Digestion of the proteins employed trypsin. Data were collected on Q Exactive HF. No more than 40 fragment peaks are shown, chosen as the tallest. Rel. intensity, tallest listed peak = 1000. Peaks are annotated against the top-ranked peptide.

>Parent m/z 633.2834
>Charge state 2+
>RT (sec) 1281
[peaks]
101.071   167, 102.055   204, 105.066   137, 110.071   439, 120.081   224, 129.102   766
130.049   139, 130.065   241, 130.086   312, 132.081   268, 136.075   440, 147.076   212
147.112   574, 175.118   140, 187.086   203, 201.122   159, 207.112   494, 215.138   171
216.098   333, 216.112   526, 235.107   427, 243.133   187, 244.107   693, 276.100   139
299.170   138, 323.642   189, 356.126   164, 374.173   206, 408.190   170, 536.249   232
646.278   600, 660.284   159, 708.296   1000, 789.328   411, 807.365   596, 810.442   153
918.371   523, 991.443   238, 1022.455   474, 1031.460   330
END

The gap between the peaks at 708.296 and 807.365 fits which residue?
Between the peaks lies a gap of 99.069, matching valine (V), for which the residue mass is 99.068.

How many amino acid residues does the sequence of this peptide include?
It has 11 residues.

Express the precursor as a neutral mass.
Mass (neutral) 1264.552 Da, computed as (m/z − 1.00728) × 2.

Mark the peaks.
101.071 (immonium Q), 129.102 (y1-18), 130.086 (y1-17), 147.112 (y1), 216.112 (a2), 244.107 (b2), 408.190 (y3), 536.249 (y4), 708.296 (y6), 807.365 (y7), 1022.455 (y9)

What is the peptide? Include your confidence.
GWSQVGDQC(+57.02)TK
Estimated probability: 99%

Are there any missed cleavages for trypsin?
Zero missed sites.

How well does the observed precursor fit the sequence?
Calc. m/z 633.2826, error +1.3 ppm.

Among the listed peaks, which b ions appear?
b2.

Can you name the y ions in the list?
y1, y3, y4, y6, y7 and y9.